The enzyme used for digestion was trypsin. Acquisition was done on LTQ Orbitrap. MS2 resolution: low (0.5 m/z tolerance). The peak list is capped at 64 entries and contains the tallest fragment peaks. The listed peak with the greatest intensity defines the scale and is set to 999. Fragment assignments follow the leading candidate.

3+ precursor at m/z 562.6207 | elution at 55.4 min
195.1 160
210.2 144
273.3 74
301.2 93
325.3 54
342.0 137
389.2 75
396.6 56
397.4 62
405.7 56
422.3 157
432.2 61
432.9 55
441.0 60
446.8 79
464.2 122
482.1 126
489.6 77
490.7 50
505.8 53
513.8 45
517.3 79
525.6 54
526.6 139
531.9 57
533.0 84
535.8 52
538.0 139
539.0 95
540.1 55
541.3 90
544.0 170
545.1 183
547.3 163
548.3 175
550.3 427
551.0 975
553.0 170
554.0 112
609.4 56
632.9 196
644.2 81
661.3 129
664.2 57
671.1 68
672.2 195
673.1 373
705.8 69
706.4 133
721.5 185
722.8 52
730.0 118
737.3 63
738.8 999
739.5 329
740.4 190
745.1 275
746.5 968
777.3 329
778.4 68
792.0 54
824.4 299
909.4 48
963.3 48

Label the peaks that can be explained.
210.2 -> y2, 325.3 -> y3, 422.3 -> y4, 706.4 -> y6, 777.3 -> y7, 673.1 -> y13^2, 746.5 -> y14^2, 544.0 -> y15^3, 195.1 -> b2, 609.4 -> b6, 405.7 -> b8^2, 909.4 -> b9, 632.9 -> b12^2, 738.8 -> b14^2, 541.3 -> y5-18, 730.0 -> b14-18^2, 778.4 -> y7 M+1

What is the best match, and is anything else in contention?
GHFGPINSVAFHPDGK[+6.0201] (prob. 99%)